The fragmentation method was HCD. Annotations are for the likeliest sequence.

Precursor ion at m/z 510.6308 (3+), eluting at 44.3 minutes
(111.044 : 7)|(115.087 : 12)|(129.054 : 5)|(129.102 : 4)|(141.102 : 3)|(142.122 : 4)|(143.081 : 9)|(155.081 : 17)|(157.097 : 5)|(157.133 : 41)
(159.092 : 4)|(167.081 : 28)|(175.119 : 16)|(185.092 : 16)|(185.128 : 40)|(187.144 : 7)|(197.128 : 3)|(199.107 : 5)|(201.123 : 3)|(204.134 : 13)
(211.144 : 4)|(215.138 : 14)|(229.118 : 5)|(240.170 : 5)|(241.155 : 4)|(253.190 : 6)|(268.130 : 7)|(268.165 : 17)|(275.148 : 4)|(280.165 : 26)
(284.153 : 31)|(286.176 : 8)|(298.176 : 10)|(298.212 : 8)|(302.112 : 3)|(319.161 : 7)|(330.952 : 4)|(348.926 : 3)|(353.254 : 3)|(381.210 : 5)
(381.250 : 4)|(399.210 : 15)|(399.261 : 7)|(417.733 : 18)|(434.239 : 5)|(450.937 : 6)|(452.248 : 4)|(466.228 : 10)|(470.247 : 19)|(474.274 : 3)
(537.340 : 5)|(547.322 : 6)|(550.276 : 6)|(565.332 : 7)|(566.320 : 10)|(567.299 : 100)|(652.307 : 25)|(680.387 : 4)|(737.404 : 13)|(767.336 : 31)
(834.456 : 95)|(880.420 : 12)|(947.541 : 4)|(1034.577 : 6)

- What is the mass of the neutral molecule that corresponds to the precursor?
  1528.871 Da. Working: subtract the proton mass 1.00728 from the m/z, then multiply by 3.

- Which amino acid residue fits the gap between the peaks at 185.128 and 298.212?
  Subtraction gives 113.084, which matches the residue mass of leucine or isoleucine (L/I) (113.084).

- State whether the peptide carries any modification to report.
  No modification to report.

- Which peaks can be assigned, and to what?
    175.119 y_1
  399.210 y_3
  470.247 y_4
  567.299 y_5
  284.153 y_5++
  680.387 y_6
  737.404 y_7
  834.456 y_8
  417.733 y_8++
  947.541 y_9
  474.274 y_9++
  1034.577 y_10
  566.320 y_11++
  185.128 b_2
  298.212 b_3
  399.261 b_4
  550.276 y_5-NH3
  275.148 y_5-H2O++
  381.250 b_4-H2O
  565.332 b_6-H2O
  157.133 a_2
  155.081 internal PG
  157.097 internal PS-CO
  167.081 internal PS-H2O
  185.092 internal PS
  187.144 internal LT-CO
  197.128 internal LT-H2O
  199.107 internal TP
  201.123 internal SL
  211.144 internal LP
  215.138 internal LT
  268.165 internal LPG
  280.165 internal PSL-H2O
  286.176 internal ALT
  298.176 internal PSL
  452.248 internal PSLPG

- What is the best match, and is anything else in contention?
  1. LALTPSLPGLPASHR, 0.99

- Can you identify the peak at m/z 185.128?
  That peak, m/z 185.128, is b_2: the first 2 residues (LA), charge 1+.